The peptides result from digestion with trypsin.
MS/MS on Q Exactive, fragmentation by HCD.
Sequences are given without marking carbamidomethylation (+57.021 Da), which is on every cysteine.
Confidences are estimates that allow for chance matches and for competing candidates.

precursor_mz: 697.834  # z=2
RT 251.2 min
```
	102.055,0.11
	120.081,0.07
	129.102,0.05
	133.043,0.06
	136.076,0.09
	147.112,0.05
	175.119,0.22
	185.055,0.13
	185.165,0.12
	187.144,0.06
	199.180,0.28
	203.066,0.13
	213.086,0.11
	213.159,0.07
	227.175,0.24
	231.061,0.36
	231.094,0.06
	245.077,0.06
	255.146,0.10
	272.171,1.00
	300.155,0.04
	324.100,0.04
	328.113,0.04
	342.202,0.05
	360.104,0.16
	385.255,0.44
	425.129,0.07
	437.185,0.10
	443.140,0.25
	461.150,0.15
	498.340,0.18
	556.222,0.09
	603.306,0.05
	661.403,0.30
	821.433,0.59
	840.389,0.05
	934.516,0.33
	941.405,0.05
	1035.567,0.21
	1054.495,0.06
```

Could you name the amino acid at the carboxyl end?
Arginine, R.

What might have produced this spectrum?
- DDETLCYIIPR [high]

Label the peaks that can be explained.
{"immonium E": 102.055, "immonium C(cam)": 133.043, "immonium Y": 136.076, "y1+": 175.119, "int(II-CO)": 199.180, "a2+": 203.066, "int(II)": 227.175, "b2+": 231.061, "int(DE)": 245.077, "y2-NH3+": 255.146, "y2+": 272.171, "int(CY)": 324.100, "b3+": 360.104, "y3+": 385.255, "int(LCY)": 437.185, "b4-H2O+": 443.140, "b4+": 461.150, "y4+": 498.340, "b5-H2O+": 556.222, "y5+": 661.403, "y6+": 821.433, "y7+": 934.516, "y8+": 1035.567}

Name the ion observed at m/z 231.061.
m/z 231.061 represents b2+, namely the first 2 residues (DD), charge 1+.

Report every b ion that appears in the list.
b2, b3 and b4.

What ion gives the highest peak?
The ion at m/z 272.171 is y2+, corresponding to the last 2 residues (PR), charge 1+.